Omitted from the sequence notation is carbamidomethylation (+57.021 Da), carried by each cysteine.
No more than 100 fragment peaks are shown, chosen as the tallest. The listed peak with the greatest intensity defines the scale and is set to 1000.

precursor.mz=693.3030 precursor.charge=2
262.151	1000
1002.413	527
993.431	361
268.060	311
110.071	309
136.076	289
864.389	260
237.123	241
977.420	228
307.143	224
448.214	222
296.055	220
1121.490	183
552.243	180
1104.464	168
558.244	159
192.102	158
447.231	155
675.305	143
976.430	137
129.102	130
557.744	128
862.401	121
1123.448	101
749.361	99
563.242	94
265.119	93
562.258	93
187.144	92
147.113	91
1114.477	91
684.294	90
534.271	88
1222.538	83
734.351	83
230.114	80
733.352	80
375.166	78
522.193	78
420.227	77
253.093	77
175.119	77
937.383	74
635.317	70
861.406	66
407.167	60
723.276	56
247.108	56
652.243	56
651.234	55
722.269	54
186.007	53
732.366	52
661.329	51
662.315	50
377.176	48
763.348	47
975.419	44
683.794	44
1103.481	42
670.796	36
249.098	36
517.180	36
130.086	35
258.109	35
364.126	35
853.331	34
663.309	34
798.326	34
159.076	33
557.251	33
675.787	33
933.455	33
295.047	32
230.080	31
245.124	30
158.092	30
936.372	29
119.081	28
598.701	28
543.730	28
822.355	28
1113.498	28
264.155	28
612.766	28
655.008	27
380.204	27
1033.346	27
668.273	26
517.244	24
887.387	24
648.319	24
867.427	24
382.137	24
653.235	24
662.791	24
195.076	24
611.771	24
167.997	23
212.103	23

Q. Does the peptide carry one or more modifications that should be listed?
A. Nope.

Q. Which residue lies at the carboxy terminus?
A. K (lysine).

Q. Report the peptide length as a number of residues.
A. Residue count: 11.

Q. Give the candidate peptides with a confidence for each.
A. YTQEDNTNLCK (confident)

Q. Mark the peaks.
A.
129.10  y_1-H2O
130.09  y_1-NH3
136.08  immonium Y
147.11  y_1
237.12  a_2
247.11  b_2-H2O
265.12  b_2
307.14  y_2
375.17  b_3-H2O
420.23  y_3
517.24  y_4-NH3
534.27  y_4
552.24  y_9-H2O^2
611.77  y_10^2
635.32  y_5
684.29  prec-H2O^2
749.36  y_6
864.39  y_7
975.42  y_8-H2O
993.43  y_8
1103.48  y_9-H2O
1104.46  y_9-NH3
1121.49  y_9
1222.54  y_10

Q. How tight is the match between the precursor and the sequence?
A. theoretical_mz=693.3037; error=-1.0 ppm.

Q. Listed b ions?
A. b2.

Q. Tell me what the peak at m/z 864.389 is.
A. For m/z 864.389, the assignment is y_7: the last 7 residues (DNTNLCK), charge 1+.